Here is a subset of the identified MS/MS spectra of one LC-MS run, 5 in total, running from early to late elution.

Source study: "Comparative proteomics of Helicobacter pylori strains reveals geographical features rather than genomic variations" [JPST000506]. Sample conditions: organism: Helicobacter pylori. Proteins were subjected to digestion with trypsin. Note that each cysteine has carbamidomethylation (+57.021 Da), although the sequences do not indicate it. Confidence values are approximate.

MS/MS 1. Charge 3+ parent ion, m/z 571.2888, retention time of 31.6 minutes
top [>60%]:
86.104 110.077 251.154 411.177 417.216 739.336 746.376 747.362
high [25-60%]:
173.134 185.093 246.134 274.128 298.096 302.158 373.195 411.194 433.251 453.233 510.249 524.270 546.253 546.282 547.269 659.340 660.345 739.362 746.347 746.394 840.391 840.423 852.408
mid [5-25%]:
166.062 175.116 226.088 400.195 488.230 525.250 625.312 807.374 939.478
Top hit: IHCLVDNLSLENQR selected as M+1 (98%)
Ions assigned:
175.116 y1
251.154 b2
400.195 y3-17
411.177 b3
417.216 y3
510.249 internal-HCLV
524.270 b4
546.253 y4
659.340 y5
660.345 y5 13C
746.376 y6
852.408 b7

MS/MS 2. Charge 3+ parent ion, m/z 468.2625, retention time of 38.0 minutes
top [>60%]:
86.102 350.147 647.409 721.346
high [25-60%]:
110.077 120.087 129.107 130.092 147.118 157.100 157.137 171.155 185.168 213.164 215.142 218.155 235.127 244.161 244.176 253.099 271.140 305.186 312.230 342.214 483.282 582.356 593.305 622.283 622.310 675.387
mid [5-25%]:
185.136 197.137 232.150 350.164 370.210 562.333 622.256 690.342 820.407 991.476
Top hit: IVVVGGGVVGMESAK selected as M+1 (99%)
Ions assigned:
147.118 y1
185.168 a2
213.164 b2
218.155 y2
271.140 internal-VGGG
305.186 y3
312.230 b3
582.356 b7
622.283 y6
721.346 y7
820.407 y8
991.476 y11

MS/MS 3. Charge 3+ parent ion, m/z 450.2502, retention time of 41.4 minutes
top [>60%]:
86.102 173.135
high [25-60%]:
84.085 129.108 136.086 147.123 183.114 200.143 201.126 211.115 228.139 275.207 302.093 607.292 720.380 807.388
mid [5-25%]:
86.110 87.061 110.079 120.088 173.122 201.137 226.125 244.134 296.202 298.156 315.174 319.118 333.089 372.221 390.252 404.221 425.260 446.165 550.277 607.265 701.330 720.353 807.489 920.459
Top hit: SLLNISIGCDKK selected as M+1 (95%)
Ions assigned:
173.122 a2
183.114 b2-18
201.126 b2
275.207 y2
296.202 b3-18
315.174 internal-NIS
333.089 internal-GCD
372.221 y3-18
390.252 y3
404.221 y7^2+
550.277 y4
607.292 y5
720.380 y6
807.388 y7
920.459 y8

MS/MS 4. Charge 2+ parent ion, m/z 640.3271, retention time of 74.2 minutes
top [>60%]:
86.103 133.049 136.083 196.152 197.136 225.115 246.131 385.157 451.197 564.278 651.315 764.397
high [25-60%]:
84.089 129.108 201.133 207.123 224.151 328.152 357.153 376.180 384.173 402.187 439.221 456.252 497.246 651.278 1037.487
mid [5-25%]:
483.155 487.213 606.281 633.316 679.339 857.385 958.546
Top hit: QLCLISLGCSK selected as M+1 (99%)
Ions assigned:
384.173 b3-18
385.157 b3-17
402.187 b3
451.197 y4
497.246 b4-18
564.278 y5
633.316 y6-18
651.315 y6
764.397 y7
1037.487 y9

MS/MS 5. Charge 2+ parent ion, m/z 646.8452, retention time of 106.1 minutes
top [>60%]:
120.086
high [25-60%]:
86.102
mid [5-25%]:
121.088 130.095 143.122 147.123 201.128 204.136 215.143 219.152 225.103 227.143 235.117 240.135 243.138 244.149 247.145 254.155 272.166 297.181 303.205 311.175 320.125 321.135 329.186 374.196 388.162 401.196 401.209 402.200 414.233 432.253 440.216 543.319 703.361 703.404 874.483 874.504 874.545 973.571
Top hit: GDFVGISALEVGK selected as M+1 (90%)
Ions assigned:
204.136 y2
303.205 y3
320.125 b3
414.233 y4-18
432.253 y4
703.404 y7